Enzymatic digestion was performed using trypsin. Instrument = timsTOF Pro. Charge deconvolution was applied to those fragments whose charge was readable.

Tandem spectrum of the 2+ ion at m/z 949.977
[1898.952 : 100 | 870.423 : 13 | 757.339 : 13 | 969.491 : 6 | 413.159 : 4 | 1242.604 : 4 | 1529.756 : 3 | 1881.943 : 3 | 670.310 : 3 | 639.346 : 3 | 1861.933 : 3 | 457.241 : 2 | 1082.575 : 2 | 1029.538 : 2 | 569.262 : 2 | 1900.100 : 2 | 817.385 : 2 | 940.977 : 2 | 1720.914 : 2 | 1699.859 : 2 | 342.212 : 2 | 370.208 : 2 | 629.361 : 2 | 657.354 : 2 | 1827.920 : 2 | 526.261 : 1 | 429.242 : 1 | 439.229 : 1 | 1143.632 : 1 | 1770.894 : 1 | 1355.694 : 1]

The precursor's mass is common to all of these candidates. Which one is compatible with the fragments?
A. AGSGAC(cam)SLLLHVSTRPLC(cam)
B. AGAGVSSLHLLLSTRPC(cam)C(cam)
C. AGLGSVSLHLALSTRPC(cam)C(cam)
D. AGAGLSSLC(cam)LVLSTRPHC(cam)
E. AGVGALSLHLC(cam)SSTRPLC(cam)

D

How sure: 0.99
Ions assigned: 342.212 = a5, 370.208 = b5, 413.159 = y3, 429.242 = a6, 439.229 = b6-H2O, 457.241 = b6, 526.261 = b7-H2O, 569.262 = y4, 629.361 = a8, 639.346 = b8-H2O, 657.354 = b8, 670.310 = y5, 757.339 = y6, 817.385 = b9, 870.423 = y7, 940.977 = p-H2O²⁺, 969.491 = y8, 1029.538 = b11, 1082.575 = y9, 1242.604 = y10, 1355.694 = y11, 1529.756 = y13, 1699.859 = y15, 1720.914 = b17, 1770.894 = y16, 1827.920 = y17, 1898.952 = p